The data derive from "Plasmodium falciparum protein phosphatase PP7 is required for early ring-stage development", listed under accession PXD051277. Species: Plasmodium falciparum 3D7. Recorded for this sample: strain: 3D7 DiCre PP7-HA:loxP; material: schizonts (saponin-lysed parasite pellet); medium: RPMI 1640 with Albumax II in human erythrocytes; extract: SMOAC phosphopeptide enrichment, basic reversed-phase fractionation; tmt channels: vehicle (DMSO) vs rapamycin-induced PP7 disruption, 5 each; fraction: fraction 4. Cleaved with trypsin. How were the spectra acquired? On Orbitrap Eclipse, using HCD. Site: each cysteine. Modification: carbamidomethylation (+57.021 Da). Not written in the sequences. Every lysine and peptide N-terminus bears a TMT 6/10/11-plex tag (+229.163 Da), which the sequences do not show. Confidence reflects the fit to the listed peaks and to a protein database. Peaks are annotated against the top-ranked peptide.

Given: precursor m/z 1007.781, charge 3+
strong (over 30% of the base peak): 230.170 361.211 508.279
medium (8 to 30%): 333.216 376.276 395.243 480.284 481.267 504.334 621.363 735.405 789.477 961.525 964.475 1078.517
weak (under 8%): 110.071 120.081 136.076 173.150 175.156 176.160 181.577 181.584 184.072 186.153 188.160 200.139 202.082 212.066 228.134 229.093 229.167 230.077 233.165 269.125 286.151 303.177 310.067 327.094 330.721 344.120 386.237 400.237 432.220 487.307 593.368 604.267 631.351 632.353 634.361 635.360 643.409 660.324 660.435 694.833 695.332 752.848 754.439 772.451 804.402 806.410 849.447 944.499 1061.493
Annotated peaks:
ion	m/z
y1 +K	376.28
y2 +Q	504.33
y3 +R	660.44
y3++	330.72
y4 +E	789.48
y4++	395.24
y6 +GD	961.53
y6++	481.27
y9++ +NED	660.32
b1 +M	361.21
b2 +F	508.28
b3 +I	621.36
b4 +N	735.41
b5 +N	849.45
b6 +D	964.48
b7 +N	1078.52
y2-NH3	487.31
y3-NH3	643.41
y4-NH3	772.45
y4-H2O++	386.24
y6-NH3	944.50
y10-H3PO4++	694.83
b7-NH3	1061.49
a1	333.22
a2	480.28
a3	593.37
int IN-CO	200.14
int ND-CO	202.08
int IN	228.13
int NN	229.09
int ND	230.08
int ER	286.15
int NND	344.12
imm F	120.08
whole tag	230.17
y10-H3PO4++ M+1	695.33
Peptide candidates:
1. MFINNDNINDDS[Phospho]NEDGDERQK [99%]
Chemical formula: C114[13C]8H192N33[15N]2O50PS
Intensity explained: 80%
Cleavages seen: 13 of 20
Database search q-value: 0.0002
Protein's organism: Plasmodium falciparum
Observed mass: 3020.321 Da